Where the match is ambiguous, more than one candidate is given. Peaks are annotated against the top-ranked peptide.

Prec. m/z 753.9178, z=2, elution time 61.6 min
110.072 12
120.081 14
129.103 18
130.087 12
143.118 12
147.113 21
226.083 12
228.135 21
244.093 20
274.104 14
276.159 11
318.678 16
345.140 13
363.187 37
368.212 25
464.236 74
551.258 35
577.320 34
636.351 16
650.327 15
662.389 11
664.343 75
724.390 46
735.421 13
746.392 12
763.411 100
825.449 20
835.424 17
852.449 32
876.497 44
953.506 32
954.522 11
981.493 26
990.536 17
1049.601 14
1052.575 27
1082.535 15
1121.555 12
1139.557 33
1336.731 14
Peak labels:
  143.12 a2
  228.14 b3
  662.39 y6
  825.45 y7
  953.51 y8
  1052.58 y9
  1336.73 y13
Potential peptides:
1. AVGGGLVQYSSVLTR (90%)
Modified residues: none; Elemental formula: C66H111N19O21; Theoretical neutral mass: 1505.8202 Da; Cleavages seen: 6 of 14; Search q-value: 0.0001; From protein: Proline-, glutamic acid- and leucine-rich protein 1 (pelp1, A0AA52KV99); Residues: 354-368; Organism: Danio rerio; Measured neutral mass: 1505.821 Da; Order taken from the database: A1-V2, G4-L6, S10-R15
Probable second peptide in the scan: LGEHNIVINEGTEQFITSEK (3+, m/z 753.38): y1 147.11, y3 363.19, y4 464.24, b5 551.26, y5 577.32, b6 664.34, y6 724.39, b7 763.41, y7 852.45, b8 876.50, y8 981.49, b9 990.54, y9 1082.54, y10 1139.56

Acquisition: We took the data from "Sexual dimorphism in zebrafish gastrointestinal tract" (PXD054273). Taxonomy: Danio rerio. Sample conditions: material: gastrointestinal tract. Protease used: trypsin. Precursors were fragmented using HCD; instrument: Q Exactive HF.